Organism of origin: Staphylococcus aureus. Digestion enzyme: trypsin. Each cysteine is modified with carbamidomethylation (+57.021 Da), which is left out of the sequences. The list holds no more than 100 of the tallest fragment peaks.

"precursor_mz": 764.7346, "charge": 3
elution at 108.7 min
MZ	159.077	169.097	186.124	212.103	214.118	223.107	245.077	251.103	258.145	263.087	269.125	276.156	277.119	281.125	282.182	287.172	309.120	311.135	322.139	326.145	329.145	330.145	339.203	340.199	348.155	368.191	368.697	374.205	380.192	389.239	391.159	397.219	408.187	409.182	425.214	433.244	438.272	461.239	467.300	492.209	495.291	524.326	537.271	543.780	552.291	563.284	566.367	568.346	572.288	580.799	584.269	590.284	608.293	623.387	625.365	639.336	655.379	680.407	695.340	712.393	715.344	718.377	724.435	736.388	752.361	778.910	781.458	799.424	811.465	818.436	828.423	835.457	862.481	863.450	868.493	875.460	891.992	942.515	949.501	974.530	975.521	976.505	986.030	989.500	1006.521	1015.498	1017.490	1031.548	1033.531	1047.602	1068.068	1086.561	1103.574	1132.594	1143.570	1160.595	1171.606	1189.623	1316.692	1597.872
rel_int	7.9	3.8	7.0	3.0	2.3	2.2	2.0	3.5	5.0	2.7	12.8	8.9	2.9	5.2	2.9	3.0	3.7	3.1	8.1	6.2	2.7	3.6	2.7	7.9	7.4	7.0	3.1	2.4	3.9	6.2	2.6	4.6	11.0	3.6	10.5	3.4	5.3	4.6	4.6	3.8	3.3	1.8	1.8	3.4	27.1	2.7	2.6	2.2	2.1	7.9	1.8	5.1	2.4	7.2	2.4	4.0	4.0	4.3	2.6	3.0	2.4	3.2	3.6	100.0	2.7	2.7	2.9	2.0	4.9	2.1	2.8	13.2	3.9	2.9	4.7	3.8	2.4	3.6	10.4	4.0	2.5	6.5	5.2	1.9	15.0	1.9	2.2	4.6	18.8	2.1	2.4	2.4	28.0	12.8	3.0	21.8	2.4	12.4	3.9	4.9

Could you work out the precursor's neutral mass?
The m/z less the proton mass (1.00728), all multiplied by 3, is 2291.182 Da.

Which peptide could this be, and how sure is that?
SAYSTGKPALGVGPGNVPSYIEK (almost certain)

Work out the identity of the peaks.
mz,ion
276.156,y2
389.239,y3
639.336,y5
736.388,y6
368.697,y6++
835.457,y7
949.501,y8
1006.521,y9
1103.574,y10
552.291,y10++
1160.595,y11
580.799,y11++
1316.692,y13
1597.872,y16
891.992,y18++
942.515,y19++
986.030,y20++
159.077,b2
322.139,b3
695.340,b7
976.505,b10
1033.531,b11
1132.594,b12
1189.623,b13
778.910,b17++
258.145,y2-H2O
718.377,y6-H2O
818.436,y7-NH3
989.500,y9-NH3
543.780,y10-NH3++
1143.570,y11-NH3
572.288,y11-NH3++
391.159,b4-H2O
492.209,b5-H2O
1171.606,b13-H2O
169.097,int PA
186.124,int GK
212.103,int GPG
214.118,int NV
223.107,int YS-CO
251.103,int YS
269.125,int PGN
282.182,int PAL
287.172,int TGK
326.145,int GPGN
330.145,int PSY-H2O
339.203,int PALG
348.155,int PSY
368.191,int PGNV
374.205,int STGK
438.272,int PALGV
461.239,int PSYI
495.291,int PALGVG
590.284,int PSYIE

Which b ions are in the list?
b2, b3, b7, b10, b11, b12, b13 and b17.

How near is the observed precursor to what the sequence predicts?
m/z calculated: 764.7339. Resulting error: +1.0 ppm.

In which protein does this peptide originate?
Aldehyde-alcohol dehydrogenase (adhE, A0A811I4C6), residues 213 to 235 (not unique: other genes encoding it, 4).